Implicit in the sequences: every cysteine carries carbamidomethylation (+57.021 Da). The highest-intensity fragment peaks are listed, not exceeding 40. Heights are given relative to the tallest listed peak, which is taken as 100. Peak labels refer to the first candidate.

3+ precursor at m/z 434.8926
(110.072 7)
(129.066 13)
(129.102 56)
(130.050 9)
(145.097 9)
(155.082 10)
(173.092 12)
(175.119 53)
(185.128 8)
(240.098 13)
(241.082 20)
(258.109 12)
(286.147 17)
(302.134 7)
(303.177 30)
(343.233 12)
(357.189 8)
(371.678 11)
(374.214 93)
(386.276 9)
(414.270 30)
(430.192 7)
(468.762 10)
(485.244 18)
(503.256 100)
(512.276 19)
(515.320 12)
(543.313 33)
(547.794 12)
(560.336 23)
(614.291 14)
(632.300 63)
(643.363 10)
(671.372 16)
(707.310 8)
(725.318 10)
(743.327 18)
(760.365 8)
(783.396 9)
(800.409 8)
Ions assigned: 175.119 y1 +R; 303.177 y2 +Q; 374.214 y3 +A; 503.256 y4 +E; 632.300 y5 +E; 760.365 y6 +Q; 343.233 b3 +KIT; 414.270 b4 +A; 543.313 b5 +E; 671.372 b6 +Q; 800.409 b7 +E; 286.147 y2-NH3; 357.189 y3-NH3; 485.244 y4-H2O; 614.291 y5-H2O; 743.327 y6-NH3; 371.678 y6-H2O++; 386.276 a4; 515.320 a5; 145.097 internal TA-CO; 155.082 internal TA-H2O; 173.092 internal TA; 240.098 internal EQ-H2O; 258.109 internal EQ; 302.134 internal TAE; 430.192 internal TAEQ
First choice: KITAEQEEAQR
Confidence: very strong
Other possibilities: none
Formula: C53H91N17O21; Theoretical neutral mass: 1301.6575 Da; Precursor mass error: -1.2 ppm; Intensity explained: 75%; Bonds covered: 8 of 10; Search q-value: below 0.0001

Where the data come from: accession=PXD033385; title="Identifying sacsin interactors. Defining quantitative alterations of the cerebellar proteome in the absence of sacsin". The study's record names Homo sapiens and Mus musculus. Experimental condition: strain: C57BL/6; material: cerebellum; genotype: wild type; extract: whole tissue lysate (8 M urea); method: Orbitrap Exploris 480. The protease here was trypsin. Fragmented by HCD.